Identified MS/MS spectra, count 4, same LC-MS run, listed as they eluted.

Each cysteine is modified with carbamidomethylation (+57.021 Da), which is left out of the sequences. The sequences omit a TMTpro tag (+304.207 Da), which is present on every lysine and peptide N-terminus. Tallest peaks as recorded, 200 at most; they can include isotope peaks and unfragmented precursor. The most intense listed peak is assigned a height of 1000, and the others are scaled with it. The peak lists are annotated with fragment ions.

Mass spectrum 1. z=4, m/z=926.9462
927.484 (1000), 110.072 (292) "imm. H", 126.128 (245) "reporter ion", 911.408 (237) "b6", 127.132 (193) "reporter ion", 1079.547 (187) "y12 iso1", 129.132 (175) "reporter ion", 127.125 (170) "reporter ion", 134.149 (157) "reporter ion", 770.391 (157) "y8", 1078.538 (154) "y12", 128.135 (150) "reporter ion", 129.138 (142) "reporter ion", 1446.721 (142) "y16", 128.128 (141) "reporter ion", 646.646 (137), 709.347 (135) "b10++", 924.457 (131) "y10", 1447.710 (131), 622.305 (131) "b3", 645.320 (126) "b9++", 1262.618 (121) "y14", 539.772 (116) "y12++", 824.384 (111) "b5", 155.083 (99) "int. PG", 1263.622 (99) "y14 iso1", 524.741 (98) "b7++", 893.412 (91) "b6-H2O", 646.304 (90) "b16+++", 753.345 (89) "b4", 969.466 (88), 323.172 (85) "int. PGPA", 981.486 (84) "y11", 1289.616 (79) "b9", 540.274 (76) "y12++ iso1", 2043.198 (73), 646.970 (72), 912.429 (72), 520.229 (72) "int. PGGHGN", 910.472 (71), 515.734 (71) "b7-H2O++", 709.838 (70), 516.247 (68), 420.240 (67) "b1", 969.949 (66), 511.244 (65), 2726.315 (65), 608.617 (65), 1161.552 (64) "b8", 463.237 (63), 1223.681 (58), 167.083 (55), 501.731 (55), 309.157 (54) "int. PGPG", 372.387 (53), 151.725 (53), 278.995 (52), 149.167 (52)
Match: DSDMASHIQQPGGHGNPGPAPSPSPGPGPGPGASER
Confidence: fairly high
Runners-up: n/a
Matched intensity: 65%
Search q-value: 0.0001
Protein's organism: Mus musculus
Precursor neutral mass: 3703.756 Da

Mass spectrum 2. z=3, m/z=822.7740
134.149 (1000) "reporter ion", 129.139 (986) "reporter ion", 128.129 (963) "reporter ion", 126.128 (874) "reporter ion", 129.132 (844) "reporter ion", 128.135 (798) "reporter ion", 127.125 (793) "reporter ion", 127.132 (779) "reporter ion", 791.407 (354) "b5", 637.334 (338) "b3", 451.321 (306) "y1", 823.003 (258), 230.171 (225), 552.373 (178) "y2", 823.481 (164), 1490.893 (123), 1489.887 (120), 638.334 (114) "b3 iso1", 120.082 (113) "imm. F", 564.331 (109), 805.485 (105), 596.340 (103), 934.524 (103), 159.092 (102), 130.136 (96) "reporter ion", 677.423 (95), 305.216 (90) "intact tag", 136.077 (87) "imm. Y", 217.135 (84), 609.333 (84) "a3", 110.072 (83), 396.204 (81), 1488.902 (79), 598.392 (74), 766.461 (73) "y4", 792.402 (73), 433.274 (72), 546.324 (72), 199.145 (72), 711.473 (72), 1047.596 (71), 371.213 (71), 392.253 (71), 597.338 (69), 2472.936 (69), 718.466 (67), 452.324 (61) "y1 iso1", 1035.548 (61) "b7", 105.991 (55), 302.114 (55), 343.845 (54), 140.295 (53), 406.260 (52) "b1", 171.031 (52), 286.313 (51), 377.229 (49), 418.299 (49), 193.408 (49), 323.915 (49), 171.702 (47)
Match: TACPGPFLQYNFDVTK
Confidence: fairly high
Runners-up: n/a
Matched intensity: 74%
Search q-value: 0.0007
Precursor neutral mass: 2465.300 Da

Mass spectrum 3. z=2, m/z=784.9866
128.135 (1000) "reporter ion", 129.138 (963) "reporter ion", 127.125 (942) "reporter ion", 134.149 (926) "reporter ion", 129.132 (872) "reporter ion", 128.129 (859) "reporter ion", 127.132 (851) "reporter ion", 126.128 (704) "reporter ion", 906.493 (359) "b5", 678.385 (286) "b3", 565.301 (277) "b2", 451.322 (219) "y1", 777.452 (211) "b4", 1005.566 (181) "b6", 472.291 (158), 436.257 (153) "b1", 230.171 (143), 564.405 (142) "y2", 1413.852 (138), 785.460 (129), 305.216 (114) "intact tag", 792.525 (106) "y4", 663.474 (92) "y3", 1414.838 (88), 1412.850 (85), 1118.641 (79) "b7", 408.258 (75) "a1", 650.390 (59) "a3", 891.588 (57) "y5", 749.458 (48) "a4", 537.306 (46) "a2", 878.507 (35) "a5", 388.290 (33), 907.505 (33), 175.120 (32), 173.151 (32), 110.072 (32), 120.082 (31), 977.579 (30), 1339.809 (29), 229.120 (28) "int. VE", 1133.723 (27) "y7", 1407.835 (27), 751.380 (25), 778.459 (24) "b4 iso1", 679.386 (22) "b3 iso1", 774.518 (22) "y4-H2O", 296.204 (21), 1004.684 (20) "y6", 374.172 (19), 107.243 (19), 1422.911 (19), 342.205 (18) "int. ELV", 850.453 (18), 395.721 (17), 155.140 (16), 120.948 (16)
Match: MELVEVLK
Confidence: high
Runners-up: n/a
Matched intensity: 89%
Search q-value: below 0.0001
Protein's organism: Mus musculus
Precursor neutral mass: 1567.959 Da

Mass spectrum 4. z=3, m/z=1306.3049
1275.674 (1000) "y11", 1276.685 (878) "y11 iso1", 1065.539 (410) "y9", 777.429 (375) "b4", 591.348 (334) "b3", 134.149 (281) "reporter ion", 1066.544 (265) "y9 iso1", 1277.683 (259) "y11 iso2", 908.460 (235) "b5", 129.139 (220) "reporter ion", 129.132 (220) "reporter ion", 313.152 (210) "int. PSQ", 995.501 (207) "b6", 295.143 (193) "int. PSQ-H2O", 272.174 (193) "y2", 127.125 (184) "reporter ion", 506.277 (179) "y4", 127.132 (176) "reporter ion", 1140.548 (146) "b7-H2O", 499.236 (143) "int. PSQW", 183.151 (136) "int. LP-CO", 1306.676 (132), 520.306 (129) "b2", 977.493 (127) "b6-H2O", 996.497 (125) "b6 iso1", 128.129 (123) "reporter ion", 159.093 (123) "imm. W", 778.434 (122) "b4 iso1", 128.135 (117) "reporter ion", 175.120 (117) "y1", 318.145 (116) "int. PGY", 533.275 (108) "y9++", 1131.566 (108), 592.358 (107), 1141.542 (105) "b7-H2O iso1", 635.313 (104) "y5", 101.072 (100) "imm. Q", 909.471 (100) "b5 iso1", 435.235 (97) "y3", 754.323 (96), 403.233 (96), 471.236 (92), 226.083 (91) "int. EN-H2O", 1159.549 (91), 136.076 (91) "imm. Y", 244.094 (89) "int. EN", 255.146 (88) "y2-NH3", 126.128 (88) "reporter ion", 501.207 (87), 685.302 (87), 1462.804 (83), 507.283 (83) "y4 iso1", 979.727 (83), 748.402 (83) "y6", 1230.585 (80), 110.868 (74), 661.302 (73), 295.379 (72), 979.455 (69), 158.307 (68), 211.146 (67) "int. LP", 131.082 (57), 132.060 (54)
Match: SQAWMSYAGENELPSQWADSVPLPGYIEAYPR
Confidence: fairly high
Runners-up: n/a
Matched intensity: 84%
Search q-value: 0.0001
Precursor neutral mass: 3915.893 Da

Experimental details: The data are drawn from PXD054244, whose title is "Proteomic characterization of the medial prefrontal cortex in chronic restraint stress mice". Organism of origin: Mus musculus. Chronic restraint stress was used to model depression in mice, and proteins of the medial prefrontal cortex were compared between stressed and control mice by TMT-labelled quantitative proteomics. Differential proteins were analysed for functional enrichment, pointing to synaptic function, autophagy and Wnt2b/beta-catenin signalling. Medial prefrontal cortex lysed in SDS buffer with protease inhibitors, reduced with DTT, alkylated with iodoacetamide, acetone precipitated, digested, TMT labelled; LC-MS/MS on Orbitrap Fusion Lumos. Experimental condition: material: medial prefrontal cortex. Digestion of the proteins employed trypsin. Acquisition was done on Orbitrap Fusion Lumos.